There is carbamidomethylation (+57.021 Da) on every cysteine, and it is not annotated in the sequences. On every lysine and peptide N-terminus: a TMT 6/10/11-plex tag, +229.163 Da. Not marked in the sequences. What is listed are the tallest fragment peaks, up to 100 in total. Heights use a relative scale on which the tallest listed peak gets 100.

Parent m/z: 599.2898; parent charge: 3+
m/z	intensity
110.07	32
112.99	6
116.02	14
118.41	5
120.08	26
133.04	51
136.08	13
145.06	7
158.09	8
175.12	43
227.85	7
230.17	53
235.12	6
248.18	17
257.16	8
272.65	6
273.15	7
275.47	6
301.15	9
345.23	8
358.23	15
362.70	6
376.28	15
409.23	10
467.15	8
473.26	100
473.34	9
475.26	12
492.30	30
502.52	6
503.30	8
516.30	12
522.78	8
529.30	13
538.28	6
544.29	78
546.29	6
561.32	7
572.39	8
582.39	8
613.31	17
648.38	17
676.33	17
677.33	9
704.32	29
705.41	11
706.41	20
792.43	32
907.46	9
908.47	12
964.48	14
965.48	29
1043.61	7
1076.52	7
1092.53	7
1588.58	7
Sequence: QDACQGDSGGVFAVR
Certainty: 0.99
Modifications: only the fixed ones
Molecular formula: C71[13C]4H119N22[15N]O26S
Precursor mass error: -2.6 ppm
Share of listed intensity explained: 61%
Stretches of unproven order: G10-V11, A13-V14
Labelled peaks:
* 120.08 = Imm-F
* 133.04 = Imm-C(cam)
* 145.06 = int. SG
* 158.09 = y(1)-NH3
* 175.12 = y(1)
* 230.17 = whole tag
* 257.16 = y(2)-NH3
* 345.23 = y(3)
* 358.23 = b(1)
* 473.26 = b(2)
* 492.30 = y(4)
* 516.30 = a(3)
* 544.29 = b(3)
* 648.38 = y(6)
* 676.33 = a(4)
* 704.32 = b(4)
* 705.41 = y(7)
* 792.43 = y(8)
* 907.46 = y(9)
* 964.48 = y(10)
* 1092.53 = y(11)

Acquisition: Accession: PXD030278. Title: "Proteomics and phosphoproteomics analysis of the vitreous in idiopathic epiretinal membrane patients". Material from Homo sapiens was analysed. The sample: material: vitreous humor. Digestion enzyme: trypsin. Tandem mass spectra were obtained on Orbitrap Exploris 480 by means of HCD fragmentation.